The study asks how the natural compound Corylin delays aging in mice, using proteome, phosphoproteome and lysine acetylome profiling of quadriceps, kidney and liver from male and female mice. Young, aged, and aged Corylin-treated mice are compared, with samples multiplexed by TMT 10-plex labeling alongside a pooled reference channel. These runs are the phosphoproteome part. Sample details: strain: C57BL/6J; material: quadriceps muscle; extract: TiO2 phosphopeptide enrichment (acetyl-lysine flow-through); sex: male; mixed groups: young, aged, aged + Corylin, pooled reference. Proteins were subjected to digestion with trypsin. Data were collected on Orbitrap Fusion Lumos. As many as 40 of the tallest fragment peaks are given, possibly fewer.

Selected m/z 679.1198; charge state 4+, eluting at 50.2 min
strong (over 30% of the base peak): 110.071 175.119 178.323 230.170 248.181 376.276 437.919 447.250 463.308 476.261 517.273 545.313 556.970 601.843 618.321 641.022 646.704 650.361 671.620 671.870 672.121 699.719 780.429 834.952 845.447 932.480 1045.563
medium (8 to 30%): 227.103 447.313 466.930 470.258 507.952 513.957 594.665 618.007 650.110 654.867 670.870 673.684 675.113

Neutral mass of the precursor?
Multiplying (m/z − 1.00728) by 4 gives a neutral mass of 2712.450 Da.

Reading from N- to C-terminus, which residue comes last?
Residue: arginine (R).

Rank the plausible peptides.
[TMT6plex]-VTDADNK[TMT6plex]HSLELSNLTVQDR
Match probability: 99%
Alternatives: none

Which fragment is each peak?
110.071 is immonium H | 175.119 is y1 | 230.170 is tag ion | 447.250 is b8(3+) | 476.261 is b9(3+) | 513.957 is b10(3+) | 517.273 is y4 | 545.313 is b3 | 556.970 is b11(3+) | 594.665 is b12(3+) | 601.843 is b7(2+) | 618.321 is y5 | 834.952 is b11(2+) | 845.447 is y7 | 932.480 is y8 | 1045.563 is y9